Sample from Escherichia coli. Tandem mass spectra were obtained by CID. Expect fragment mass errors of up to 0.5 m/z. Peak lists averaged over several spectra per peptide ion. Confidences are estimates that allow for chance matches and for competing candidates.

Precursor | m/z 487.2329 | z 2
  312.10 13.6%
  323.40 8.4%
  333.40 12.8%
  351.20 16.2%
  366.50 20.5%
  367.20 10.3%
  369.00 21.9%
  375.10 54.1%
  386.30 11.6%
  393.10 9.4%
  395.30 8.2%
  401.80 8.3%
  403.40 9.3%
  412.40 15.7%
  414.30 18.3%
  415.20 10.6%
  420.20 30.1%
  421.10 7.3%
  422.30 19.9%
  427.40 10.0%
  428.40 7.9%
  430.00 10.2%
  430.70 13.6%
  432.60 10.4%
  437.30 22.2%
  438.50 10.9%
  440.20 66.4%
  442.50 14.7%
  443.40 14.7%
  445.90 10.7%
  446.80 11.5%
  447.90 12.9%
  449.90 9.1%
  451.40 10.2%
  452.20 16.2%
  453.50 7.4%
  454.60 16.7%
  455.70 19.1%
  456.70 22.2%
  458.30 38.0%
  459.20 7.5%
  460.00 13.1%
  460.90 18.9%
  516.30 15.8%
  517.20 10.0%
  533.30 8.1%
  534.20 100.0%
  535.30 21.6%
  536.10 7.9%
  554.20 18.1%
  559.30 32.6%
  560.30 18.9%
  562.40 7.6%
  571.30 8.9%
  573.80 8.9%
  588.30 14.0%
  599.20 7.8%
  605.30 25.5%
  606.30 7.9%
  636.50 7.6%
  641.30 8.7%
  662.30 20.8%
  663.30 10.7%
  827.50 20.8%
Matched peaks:
312.10  b3
351.20  b4-H2O
375.10  y8^2+
420.20  y4
421.10  y4 isotope
440.20  b5
534.20  y5
535.30  y5 isotope
554.20  b6
588.30  y6-NH3
605.30  y6
606.30  y6 isotope
641.30  b7
662.30  y7
663.30  y7 isotope
Best match: Q[Gln->pyro-Glu]LSGANSGEK (0.99)
Formula: C39H64N12O17 | Theoretical neutral mass: 972.4512 Da | Bond coverage: 6 of 9 | Organism: Escherichia coli | Residues the ladder does not order: Q1-L2, G8-K10